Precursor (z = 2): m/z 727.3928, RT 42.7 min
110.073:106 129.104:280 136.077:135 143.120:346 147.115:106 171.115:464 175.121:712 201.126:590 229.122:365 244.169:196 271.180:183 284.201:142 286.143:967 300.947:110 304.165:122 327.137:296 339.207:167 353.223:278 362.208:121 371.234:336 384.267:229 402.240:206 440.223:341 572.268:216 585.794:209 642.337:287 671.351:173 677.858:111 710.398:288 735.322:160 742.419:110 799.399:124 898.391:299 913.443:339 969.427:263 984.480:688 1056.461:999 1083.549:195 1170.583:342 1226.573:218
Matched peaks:
y1 +R: 175.121
y2 +E: 304.165
y4 +MH: 572.268
y6 +QV: 799.399
y7 +N: 913.443
y8 +A: 984.480
y9 +V: 1083.549
y10 +S: 1170.583
y10²⁺: 585.794
y11²⁺ +L: 642.337
y12²⁺ +A: 677.858
b2 +VA: 171.115
b3 +L: 284.201
b4 +S: 371.234
b4-H2O: 353.223
a2: 143.120
int LS: 201.126
Imm-H: 110.073
Leading candidate: VALSVANQVMHER (0.99)
Elemental formula: C61H104N20O19S
Mass error: +14.0 ppm
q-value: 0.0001
Order taken from the database: Q8-V9, M10-H11
Probable second peptide in the scan: DLGISAYDEETNK/2 at m/z 727.85, with y1 147.115, b2 229.122, b3 286.143, y3 362.208, y6 735.322, y7 898.391, y8 969.427, y9 1056.461, y11 1226.573

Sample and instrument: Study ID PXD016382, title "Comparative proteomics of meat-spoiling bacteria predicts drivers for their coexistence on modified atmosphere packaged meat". Digestion of the proteins employed trypsin. For these measurements the instrument was Q Exactive HF-X and fragmentation was done by HCD.